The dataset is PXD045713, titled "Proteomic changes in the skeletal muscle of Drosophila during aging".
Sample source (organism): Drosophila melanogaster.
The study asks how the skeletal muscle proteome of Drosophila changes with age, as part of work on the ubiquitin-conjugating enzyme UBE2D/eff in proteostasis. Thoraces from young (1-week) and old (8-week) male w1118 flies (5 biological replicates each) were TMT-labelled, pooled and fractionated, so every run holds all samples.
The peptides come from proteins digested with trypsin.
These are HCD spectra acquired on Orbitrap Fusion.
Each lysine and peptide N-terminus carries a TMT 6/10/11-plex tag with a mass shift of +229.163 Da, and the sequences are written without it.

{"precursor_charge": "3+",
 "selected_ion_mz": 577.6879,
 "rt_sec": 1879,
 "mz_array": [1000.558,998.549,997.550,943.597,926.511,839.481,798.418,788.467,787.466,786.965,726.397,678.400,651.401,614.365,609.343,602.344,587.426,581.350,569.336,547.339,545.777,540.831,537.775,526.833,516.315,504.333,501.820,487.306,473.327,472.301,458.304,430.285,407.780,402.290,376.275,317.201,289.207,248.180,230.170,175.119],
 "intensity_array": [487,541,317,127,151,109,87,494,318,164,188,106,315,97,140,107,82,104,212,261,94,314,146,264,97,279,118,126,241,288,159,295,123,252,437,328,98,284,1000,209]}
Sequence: KVQEHFQK
Est. probability: 99%
PTMs: only the fixed ones
Chemical formula: C71[13C]12H134N17[15N]3O19
Calculated mass: 1730.0448 Da
Share of listed intensity explained: 40%
Bond coverage: 6 of 7
Observed mass: 1730.042 Da
Order taken from the database: V2-Q3
Fragment ions:
m/z 376.275: y1
m/z 504.333: y2
m/z 651.401: y3
m/z 788.467: y4
m/z 587.426: b1
m/z 407.780: b3++
m/z 943.597: b4
m/z 472.301: b4++
m/z 540.831: b5++
m/z 614.365: b6++
m/z 678.400: b7++
m/z 487.306: y2-NH3
m/z 230.170: tag ion